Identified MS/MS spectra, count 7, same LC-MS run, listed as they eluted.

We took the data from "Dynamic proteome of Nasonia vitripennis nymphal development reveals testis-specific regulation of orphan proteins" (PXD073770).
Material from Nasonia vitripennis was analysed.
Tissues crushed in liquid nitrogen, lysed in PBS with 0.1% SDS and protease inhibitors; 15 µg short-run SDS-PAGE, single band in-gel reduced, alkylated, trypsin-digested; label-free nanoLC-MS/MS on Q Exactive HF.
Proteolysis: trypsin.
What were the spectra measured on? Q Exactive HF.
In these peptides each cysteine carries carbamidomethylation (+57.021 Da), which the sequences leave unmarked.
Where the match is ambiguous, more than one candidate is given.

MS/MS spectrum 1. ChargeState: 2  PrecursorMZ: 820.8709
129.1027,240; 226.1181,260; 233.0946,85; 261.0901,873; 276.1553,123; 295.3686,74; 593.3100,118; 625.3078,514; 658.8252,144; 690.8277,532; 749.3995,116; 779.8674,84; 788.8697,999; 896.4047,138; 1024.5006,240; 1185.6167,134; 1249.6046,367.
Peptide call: MEMPQKDEM[Oxidation]TKEK
Match confidence: 90%
Theoretical neutral mass: 1639.7256 Da
Mass error: +1.0 ppm
Matched intensity: 95%
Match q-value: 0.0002
Measured neutral mass: 1639.727 Da
Ion assignments: 129.1027 (y1-H2O), 226.1181 (internal PQ), 233.0946 (a2), 261.0901 (b2), 276.1553 (y2), 593.3100 (y10-CH4SO²⁺), 625.3078 (y10²⁺), 658.8252 (y11-CH4SO²⁺), 690.8277 (y11²⁺), 788.8697 (p-CH4SO²⁺), 896.4047 (y7), 1024.5006 (y8), 1185.6167 (y10-CH4SO), 1249.6046 (y10)

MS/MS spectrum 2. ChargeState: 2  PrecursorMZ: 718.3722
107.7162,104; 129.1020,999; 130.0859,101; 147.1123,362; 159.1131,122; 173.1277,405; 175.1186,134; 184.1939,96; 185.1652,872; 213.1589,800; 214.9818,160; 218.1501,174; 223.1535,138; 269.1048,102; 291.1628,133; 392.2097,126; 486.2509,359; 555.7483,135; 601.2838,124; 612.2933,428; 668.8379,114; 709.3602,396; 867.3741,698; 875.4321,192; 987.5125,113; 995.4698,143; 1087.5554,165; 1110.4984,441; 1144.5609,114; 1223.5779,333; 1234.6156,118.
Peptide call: VIIDKHEDHMAK
Match confidence: 99%
Theoretical neutral mass: 1434.7289 Da
Mass error: +0.6 ppm
Matched intensity: 76%
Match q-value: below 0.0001
Measured neutral mass: 1434.730 Da
Ion assignments: 129.1020 (y1-H2O), 130.0859 (y1-NH3), 147.1123 (y1), 185.1652 (a2), 213.1589 (b2), 218.1501 (y2), 269.1048 (internal HM), 486.2509 (y4), 555.7483 (y9²⁺), 612.2933 (y10²⁺), 668.8379 (y11²⁺), 709.3602 (p-H2O²⁺), 867.3741 (y7), 995.4698 (y8), 1087.5554 (b9), 1110.4984 (y9), 1223.5779 (y10)

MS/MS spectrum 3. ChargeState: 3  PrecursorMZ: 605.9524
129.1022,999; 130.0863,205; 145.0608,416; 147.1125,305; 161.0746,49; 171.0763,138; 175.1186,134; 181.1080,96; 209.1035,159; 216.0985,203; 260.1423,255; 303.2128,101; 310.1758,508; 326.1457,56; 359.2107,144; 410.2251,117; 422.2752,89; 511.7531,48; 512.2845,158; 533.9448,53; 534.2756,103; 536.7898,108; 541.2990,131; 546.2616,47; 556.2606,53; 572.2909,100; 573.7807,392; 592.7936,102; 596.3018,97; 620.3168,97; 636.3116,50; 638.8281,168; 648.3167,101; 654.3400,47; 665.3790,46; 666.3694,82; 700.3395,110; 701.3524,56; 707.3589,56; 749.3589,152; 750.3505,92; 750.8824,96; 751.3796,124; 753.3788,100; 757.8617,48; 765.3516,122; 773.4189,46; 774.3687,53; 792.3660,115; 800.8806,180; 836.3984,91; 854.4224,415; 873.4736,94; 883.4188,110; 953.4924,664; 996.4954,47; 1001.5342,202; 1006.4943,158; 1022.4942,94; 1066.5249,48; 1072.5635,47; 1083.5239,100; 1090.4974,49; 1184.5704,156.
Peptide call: SGASNSQTSLNDKTDYK
Match confidence: 99%
Theoretical neutral mass: 1814.8282 Da
Mass error: +3.9 ppm
Matched intensity: 40%
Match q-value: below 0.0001
Measured neutral mass: 1814.835 Da
Ion assignments: 129.1022 (y1-H2O), 130.0863 (y1-NH3), 145.0608 (b2), 147.1125 (y1), 216.0985 (b3), 310.1758 (y2), 592.7936 (y10²⁺), 648.3167 (y11-NH3²⁺), 654.3400 (y5), 700.3395 (y12²⁺), 792.3660 (y14-NH3²⁺), 800.8806 (y14²⁺), 836.3984 (y15²⁺), 883.4188 (y7), 996.4954 (y8), 1066.5249 (y9-NH3), 1083.5239 (y9), 1184.5704 (y10)

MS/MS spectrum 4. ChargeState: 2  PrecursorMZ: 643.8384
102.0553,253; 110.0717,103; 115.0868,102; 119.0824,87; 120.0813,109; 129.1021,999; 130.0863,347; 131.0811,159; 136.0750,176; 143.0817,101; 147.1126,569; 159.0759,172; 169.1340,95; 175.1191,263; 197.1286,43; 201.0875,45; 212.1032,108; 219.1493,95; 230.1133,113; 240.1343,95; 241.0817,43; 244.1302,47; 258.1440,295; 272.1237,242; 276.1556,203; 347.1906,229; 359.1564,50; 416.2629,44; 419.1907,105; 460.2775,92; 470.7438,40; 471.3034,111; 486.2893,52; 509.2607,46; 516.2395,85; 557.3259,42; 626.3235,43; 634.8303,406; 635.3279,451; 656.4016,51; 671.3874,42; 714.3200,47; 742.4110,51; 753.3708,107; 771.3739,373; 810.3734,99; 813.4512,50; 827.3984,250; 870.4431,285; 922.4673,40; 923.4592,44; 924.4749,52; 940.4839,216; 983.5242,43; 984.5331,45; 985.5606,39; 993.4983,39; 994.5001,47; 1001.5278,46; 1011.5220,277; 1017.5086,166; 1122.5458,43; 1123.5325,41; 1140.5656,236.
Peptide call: QNERDALLAEK
Match confidence: 99%
Theoretical neutral mass: 1285.6626 Da
Mass error: -0.3 ppm
Matched intensity: 57%
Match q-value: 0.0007
Measured neutral mass: 1285.662 Da
Ion assignments: 102.0553 (Imm-E), 129.1021 (y1-H2O), 130.0863 (y1-NH3), 147.1126 (y1), 201.0875 (internal AE), 258.1440 (y2-H2O), 276.1556 (y2), 347.1906 (y3), 460.2775 (y4), 470.7438 (b8²⁺), 634.8303 (p-H2O²⁺), 635.3279 (p-NH3²⁺), 714.3200 (b6), 810.3734 (b7-NH3), 827.3984 (b7), 922.4673 (b8-H2O), 923.4592 (b8-NH3), 940.4839 (b8), 983.5242 (a9), 984.5331 (a9 M+1), 994.5001 (b9-NH3), 1011.5220 (b9), 1122.5458 (b10-H2O), 1123.5325 (b10-NH3), 1140.5656 (b10)
Likely co-fragmented peptide: GDVFVQTEHTR [z=2] - 175.1191 (y1), 272.1237 (b3), 419.1907 (b4), 771.3739 (y6), 870.4431 (y7), 1017.5086 (y8)

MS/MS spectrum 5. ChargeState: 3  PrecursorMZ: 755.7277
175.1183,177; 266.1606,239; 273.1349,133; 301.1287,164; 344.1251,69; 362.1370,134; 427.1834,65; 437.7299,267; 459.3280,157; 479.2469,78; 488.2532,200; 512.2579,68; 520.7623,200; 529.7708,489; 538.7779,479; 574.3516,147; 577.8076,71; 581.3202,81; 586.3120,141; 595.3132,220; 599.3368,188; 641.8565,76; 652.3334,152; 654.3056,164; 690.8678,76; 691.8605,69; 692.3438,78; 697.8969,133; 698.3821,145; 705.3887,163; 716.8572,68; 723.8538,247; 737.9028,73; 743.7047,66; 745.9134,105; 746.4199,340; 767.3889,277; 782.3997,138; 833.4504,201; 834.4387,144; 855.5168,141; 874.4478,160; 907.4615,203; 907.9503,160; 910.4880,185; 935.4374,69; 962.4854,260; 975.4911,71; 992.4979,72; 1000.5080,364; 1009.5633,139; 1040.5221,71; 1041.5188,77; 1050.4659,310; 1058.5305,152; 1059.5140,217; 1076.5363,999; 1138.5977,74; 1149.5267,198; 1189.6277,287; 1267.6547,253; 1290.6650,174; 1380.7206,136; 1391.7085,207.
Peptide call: HKHTQELTTINEQMDALKK
Match confidence: 99%
Theoretical neutral mass: 2264.1583 Da
Mass error: +1.3 ppm
Matched intensity: 51%
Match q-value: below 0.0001
Measured neutral mass: 2264.161 Da
Ion assignments: 266.1606 (b2), 437.7299 (b7²⁺), 459.3280 (y4), 479.2469 (b8-H2O²⁺), 488.2532 (b8²⁺), 529.7708 (b9-H2O²⁺), 538.7779 (b9²⁺), 574.3516 (y5), 586.3120 (b10-H2O²⁺), 595.3132 (b10²⁺), 652.3334 (b11²⁺), 705.3887 (y6), 716.8572 (b12²⁺), 833.4504 (y7), 874.4478 (b7), 962.4854 (y8), 975.4911 (b8), 1000.5080 (y17²⁺), 1058.5305 (b9-H2O), 1059.5140 (b9-NH3), 1076.5363 (b9), 1189.6277 (b10), 1290.6650 (y11), 1391.7085 (y12)

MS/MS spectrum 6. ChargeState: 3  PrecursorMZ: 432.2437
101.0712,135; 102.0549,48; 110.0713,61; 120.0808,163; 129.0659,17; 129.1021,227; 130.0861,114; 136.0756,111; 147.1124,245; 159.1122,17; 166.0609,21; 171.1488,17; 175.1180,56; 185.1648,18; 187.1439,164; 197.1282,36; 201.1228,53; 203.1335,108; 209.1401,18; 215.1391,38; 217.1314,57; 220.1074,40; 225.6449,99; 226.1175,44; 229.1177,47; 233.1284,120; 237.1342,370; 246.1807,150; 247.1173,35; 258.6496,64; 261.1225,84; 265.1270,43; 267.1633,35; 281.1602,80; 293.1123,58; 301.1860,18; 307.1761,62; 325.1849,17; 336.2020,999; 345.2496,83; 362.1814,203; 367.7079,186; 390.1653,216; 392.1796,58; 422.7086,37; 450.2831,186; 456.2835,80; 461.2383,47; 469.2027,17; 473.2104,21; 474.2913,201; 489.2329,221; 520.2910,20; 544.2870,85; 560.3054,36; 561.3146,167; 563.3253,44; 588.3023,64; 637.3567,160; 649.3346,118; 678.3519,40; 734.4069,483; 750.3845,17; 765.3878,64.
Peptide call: VHVPQPYEVVK
Match confidence: 99%
Theoretical neutral mass: 1293.7081 Da
Mass error: +0.9 ppm
Matched intensity: 73%
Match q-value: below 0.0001
Measured neutral mass: 1293.709 Da
Ion assignments: 101.0712 (Imm-Q), 102.0549 (Imm-E), 110.0713 (Imm-H), 129.1021 (y1-H2O), 130.0861 (y1-NH3), 136.0756 (Imm-Y), 147.1124 (y1), 197.1282 (internal VP), 201.1228 (internal EV-CO), 209.1401 (a2), 217.1314 (b4²⁺), 226.1175 (internal PQ), 229.1177 (internal EV), 233.1284 (internal PY-CO), 237.1342 (b2), 246.1807 (y2), 261.1225 (internal PY), 281.1602 (b5²⁺), 293.1123 (internal YE), 325.1849 (internal VPQ), 336.2020 (b3), 345.2496 (y3), 367.7079 (y6²⁺), 390.1653 (internal PYE), 392.1796 (internal YEV), 456.2835 (y4-H2O), 474.2913 (y4), 489.2329 (internal PYEV), 544.2870 (b5-NH3), 561.3146 (b5), 588.3023 (internal PYEVV), 637.3567 (y5), 734.4069 (y6)

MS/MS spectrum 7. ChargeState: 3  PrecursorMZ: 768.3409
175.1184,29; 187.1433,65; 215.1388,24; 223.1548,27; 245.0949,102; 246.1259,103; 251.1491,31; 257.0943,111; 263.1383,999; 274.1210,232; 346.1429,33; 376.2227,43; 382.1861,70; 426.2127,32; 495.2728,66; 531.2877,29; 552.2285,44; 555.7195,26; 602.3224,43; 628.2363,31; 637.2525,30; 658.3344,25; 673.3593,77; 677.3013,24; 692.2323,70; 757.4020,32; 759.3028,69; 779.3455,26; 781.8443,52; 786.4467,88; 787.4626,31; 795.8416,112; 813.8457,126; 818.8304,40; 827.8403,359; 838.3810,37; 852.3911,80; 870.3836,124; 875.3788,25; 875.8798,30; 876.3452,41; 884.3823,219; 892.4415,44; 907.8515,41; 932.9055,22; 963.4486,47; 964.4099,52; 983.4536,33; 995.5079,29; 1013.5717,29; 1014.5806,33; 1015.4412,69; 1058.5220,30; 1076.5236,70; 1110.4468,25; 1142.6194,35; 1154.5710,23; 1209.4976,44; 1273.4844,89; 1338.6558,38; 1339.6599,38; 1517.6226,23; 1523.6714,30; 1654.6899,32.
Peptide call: ICPM[Oxidation]TGCEPSPHYPFHIPF
Match confidence: 90%
Theoretical neutral mass: 2302.0010 Da
Mass error: -0.0 ppm
Matched intensity: 41%
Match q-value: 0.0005
Measured neutral mass: 2302.001 Da
Ion assignments: 246.1259 (a2), 263.1383 (y2), 274.1210 (b2), 346.1429 (internal PM[Oxidation]T), 376.2227 (y3), 382.1861 (internal PFH), 495.2728 (y4-H2O), 677.3013 (y17³⁺), 692.2323 (internal PM[Oxidation]TGCE), 757.4020 (y6), 964.4099 (b16²⁺), 983.4536 (y17-CH4SO²⁺), 1015.4412 (y17²⁺), 1154.5710 (y9), 1338.6558 (y11), 1339.6599 (y11 M+1)